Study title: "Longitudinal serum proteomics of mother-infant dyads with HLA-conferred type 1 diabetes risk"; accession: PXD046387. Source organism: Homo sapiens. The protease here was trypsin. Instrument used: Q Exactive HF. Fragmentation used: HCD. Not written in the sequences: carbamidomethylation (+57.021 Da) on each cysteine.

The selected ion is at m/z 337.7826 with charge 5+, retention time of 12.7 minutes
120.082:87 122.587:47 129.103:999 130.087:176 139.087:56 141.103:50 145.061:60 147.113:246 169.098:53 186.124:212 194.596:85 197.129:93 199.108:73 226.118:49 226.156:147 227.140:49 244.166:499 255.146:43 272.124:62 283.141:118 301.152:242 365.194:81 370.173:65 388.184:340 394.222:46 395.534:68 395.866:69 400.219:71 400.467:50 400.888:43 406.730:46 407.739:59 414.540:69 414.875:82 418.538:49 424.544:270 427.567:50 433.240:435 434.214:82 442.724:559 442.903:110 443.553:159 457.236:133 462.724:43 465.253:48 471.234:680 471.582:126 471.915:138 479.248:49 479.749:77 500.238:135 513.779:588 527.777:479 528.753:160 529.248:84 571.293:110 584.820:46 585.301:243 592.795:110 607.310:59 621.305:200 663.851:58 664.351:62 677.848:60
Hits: {"SGKDPDRFRPDGLPK": 0.98}
Mods: none | Elemental formula: C73H117N23O23 | Calculated mass: 1683.8693 Da | Precursor mass error: +4.4 ppm | Matched intensity: 43% | Bonds covered: 8 of 14 | Source protein: Serum amyloid A-4 protein (SAA4, P35542) | Residues: 114-128 | Protein's organism: Homo sapiens | Order taken from the database: S1-G2, D6-D11
Identified fragments: {"immonium F": 120.082, "y2²⁺": 122.587, "y1-H2O": 129.103, "y1-NH3": 130.087, "b2": 145.061, "y1": 147.113, "b4²⁺": 194.596, "y2-H2O": 226.156, "y2-NH3": 227.140, "y2": 244.166, "b3-H2O": 255.146, "internal-GKD": 301.152, "b4-H2O": 370.173, "b4": 388.184, "y10³⁺": 400.888, "b11³⁺": 424.544, "y11³⁺": 433.240, "b12³⁺": 443.553, "y12³⁺": 471.582, "y12³⁺ iso1": 471.915}